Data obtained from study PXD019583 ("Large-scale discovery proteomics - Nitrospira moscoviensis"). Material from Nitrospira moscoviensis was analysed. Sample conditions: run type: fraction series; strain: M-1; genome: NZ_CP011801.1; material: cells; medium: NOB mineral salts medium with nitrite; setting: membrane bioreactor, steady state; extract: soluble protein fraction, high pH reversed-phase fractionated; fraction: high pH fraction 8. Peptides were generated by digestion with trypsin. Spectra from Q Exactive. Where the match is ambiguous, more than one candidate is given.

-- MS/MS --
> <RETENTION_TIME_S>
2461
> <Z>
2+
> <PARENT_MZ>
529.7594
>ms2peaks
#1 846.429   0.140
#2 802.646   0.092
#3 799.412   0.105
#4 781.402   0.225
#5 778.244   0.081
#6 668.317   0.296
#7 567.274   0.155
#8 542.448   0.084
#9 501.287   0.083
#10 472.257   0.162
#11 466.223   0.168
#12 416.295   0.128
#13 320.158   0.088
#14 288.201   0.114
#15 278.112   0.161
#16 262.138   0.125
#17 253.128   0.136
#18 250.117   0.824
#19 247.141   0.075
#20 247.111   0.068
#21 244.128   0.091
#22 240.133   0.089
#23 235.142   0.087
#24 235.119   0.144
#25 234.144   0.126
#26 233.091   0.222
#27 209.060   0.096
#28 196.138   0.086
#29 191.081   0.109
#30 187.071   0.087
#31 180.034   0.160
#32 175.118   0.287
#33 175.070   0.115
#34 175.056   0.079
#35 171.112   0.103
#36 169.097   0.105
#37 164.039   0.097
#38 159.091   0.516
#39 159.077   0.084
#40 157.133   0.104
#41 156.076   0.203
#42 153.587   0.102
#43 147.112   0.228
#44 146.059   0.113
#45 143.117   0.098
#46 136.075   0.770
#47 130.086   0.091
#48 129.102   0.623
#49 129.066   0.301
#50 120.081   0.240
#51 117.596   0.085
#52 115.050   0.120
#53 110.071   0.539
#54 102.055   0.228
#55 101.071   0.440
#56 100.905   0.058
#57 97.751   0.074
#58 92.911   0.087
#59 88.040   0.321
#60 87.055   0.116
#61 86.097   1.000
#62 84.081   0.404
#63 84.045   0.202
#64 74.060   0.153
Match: NYITTGFDK
Conf.: secure
Other candidates: none close
Calculated mass: 1057.5080 Da; Precursor mass error: -3.6 ppm; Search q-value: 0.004; Source protein: DUF5069 domain-containing protein (NITMOv2_3723, A0A0K2GGM7); Observed mass: 1057.504 Da; Order not shown by the fragments: N1-Y2, G6-F7
Annotation: {"imm(T)": 74.060, "imm(K-NH3)": 84.081, "imm(L/I)": 86.097, "a1": 87.055, "imm(D)": 88.040, "imm(F)": 120.081, "y1-H2O": 129.102, "y1-NH3": 130.086, "imm(Y)": 136.075, "y1": 147.112, "y2-H2O": 244.128, "a2": 250.117, "y2": 262.138, "b2": 278.112, "y4": 466.223, "y5": 567.274, "y6": 668.317, "y7": 781.402}